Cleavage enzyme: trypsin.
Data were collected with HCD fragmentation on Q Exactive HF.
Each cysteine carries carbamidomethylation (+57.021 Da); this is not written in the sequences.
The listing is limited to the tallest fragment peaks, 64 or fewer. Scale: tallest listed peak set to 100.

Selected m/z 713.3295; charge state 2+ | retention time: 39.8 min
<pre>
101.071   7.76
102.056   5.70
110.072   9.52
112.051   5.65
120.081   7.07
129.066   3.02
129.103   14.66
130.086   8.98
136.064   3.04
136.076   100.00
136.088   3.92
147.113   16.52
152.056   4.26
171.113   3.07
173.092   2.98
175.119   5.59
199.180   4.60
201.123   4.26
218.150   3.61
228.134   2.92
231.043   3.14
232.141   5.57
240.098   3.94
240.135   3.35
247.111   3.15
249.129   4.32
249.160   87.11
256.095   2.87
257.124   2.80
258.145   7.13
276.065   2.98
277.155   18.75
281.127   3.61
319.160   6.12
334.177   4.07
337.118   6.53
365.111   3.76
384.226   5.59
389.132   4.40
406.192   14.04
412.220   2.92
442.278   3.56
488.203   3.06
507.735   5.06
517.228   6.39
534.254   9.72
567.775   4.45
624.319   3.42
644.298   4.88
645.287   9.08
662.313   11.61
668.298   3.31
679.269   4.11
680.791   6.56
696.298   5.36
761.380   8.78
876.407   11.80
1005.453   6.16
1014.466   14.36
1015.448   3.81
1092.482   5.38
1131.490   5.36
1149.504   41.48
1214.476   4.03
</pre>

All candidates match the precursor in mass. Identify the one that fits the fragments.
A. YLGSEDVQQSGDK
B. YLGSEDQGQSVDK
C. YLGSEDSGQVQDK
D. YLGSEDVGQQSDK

A, that is, YLGSEDVQQSGDK.

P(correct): 0.99
What each peak is: 136.076 = Imm-Y | 249.160 = a2 | 1149.504 = y11 | 277.155 = b2 | 147.113 = y1 | 129.103 = y1-H2O | 406.192 = y4 | 876.407 = y8 | 662.313 = y6 | 534.254 = y5 | 645.287 = y6-NH3 | 130.086 = y1-NH3 | 761.380 = y7 | 101.071 = Imm-Q | 258.145 = LGS internal | 517.228 = y5-NH3 | 1005.453 = y9 | 319.160 = y3 | 102.056 = Imm-E | 1092.482 = y10 | 1131.490 = y11-H2O | 644.298 = y6-H2O | 389.132 = GSED internal | 334.177 = b3 | 240.135 = LGS-H2O internal | 171.113 = LG internal | 228.134 = VQ internal | 257.124 = QQ internal